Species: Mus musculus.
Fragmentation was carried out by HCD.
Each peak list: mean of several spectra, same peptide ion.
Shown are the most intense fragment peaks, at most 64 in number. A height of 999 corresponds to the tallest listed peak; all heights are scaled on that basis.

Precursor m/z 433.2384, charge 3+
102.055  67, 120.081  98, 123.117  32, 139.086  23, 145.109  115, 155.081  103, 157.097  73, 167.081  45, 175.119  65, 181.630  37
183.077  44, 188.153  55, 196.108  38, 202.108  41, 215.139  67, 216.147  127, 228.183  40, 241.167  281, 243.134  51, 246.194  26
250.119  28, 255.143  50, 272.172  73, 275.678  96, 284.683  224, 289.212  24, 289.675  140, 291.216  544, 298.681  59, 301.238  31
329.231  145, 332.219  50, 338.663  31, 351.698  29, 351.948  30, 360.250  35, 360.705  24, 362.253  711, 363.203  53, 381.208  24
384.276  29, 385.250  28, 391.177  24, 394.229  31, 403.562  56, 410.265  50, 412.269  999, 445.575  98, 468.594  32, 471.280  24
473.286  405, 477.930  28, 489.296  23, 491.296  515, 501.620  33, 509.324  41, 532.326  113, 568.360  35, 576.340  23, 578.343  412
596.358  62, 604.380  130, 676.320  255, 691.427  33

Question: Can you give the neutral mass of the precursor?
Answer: The neutral mass is 1296.693 Da, from (m/z − 1.00728) × 3.

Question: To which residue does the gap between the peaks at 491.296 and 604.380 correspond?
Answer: The interval measures 113.084 and matches leucine or isoleucine (L/I), residue mass 113.084.

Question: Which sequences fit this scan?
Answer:
1. (itraq4)-ALT(ph)PSIEAK(itraq4) 0.99

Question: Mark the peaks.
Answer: y1 (291.216), y2 (362.253), y2^2+ (181.630), y3 (491.296), y4 (604.380), b1 (216.147), b2 (329.231), y3-H2O (473.286), b3-H3PO4 (412.269), b4-H3PO4 (509.324), b5-H3PO4 (596.358), b5-H2O (676.320), a1 (188.153), a2 (301.238), IE-CO internal (215.139), IE internal (243.134), immonium E (102.055), cleaved tag (145.109)